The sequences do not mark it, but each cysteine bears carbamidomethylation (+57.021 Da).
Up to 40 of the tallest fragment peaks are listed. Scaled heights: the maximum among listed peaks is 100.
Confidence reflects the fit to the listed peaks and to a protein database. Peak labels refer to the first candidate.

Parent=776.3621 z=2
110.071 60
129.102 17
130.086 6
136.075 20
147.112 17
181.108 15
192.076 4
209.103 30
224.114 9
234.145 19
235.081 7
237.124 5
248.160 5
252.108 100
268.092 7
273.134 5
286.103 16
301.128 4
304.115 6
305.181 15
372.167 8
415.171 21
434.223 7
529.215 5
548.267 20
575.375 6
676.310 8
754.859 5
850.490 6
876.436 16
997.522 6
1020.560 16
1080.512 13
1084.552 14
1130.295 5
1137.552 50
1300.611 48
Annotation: 110.071 -> imm(H); 129.102 -> y1-H2O; 130.086 -> y1-NH3; 136.075 -> imm(Y); 147.112 -> y1; 224.114 -> a2; 234.145 -> y2; 252.108 -> b2; 273.134 -> internal HY-CO; 301.128 -> internal HY; 305.181 -> y3; 415.171 -> b3; 434.223 -> y4; 529.215 -> b5; 548.267 -> y5; 876.436 -> y8; 1137.552 -> y11; 1300.611 -> y12
Peptide candidates:
1) [Carbamyl]-AHYGGFTVQNEASK (85%)
Monoisotopic mass: 1550.7114 Da | Matched intensity: 71% | Bond coverage: 9 of 13 | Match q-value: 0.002 | Precursor neutral mass: 1550.710 Da | Order not shown by the fragments: A1-H2, T7-Q9

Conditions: The protein sample was treated with trypsin for digestion. Instrument used: Q Exactive Plus.